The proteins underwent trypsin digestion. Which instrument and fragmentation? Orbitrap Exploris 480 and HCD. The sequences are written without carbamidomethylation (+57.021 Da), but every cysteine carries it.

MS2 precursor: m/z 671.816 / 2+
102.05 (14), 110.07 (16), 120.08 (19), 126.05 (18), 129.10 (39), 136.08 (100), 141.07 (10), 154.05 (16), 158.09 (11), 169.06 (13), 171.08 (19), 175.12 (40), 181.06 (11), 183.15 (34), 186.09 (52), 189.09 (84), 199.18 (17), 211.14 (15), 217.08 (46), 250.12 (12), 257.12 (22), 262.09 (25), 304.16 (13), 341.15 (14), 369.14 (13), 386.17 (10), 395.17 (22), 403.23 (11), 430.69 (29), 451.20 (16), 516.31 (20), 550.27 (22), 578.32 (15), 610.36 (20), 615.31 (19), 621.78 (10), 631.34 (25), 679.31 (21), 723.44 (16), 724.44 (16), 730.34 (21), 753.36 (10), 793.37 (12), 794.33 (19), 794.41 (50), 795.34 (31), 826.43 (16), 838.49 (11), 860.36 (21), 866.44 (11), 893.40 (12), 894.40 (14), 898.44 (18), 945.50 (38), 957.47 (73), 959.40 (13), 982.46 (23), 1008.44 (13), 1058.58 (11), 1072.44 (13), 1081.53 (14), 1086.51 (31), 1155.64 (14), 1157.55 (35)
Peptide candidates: {"ANAEYYDIVER": "99%"}
Mods: none | Share of listed intensity explained: 36% | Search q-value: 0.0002 | Neutral mass: 1341.617 Da | Residues the ladder does not order: A1-N2
Peak assignments:
136.08 Y immonium
957.47 y7
186.09 b2
794.41 y6
175.12 y1
1157.55 y9
1086.51 y8
631.34 y5
257.12 b3
516.31 y4
102.05 E immonium
169.06 b2-NH3
304.16 y2
369.14 b4-NH3
158.09 a2
403.23 y3
386.17 b4
Looks chimeric with: SEPIKGDVLNYDEVM[Oxidation]ER, charge 3, m/z 670.66; its peaks: b2 217.08, y3 451.20, y4 550.27, y5 679.31, y6 794.33, b8 826.43